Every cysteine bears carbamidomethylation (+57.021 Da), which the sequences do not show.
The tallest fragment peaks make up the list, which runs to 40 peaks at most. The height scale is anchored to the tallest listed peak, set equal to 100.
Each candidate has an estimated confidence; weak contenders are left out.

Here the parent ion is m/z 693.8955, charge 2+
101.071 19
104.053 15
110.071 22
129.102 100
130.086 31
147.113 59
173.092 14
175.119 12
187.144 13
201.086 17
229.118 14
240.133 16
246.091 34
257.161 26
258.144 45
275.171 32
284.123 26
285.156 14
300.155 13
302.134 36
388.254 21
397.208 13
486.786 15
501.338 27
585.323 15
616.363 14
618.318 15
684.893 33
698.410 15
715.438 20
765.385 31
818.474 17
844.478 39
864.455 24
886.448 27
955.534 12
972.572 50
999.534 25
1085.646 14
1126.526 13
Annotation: 101.07 (Imm-Q); 129.10 (y1-H2O); 130.09 (y1-NH3); 147.11 (y1); 173.09 (a2); 201.09 (b2); 229.12 (int(EV)); 257.16 (y2-H2O); 258.14 (y2-NH3); 275.17 (y2); 284.12 (b3-H2O); 302.13 (b3); 388.25 (y3); 397.21 (b4-H2O); 486.79 (y8++); 501.34 (y4); 616.36 (y5); 684.89 (prec-H2O++); 698.41 (y6-NH3); 715.44 (y6); 844.48 (y7); 886.45 (b8); 955.53 (y8-NH3); 972.57 (y8); 999.53 (b9); 1085.65 (y9)
Likeliest peptide: EATLKEVDILQK - high
Modifications: none
Chemical formula: C61H107N15O21
Calculated mass: 1385.7766 Da
Explained intensity: 75%
Precursor neutral mass: 1385.776 Da

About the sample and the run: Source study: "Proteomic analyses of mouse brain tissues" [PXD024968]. Organism: Mus musculus. Proteolysis: trypsin. Fragmentation by HCD; spectra measured on Q Exactive HF.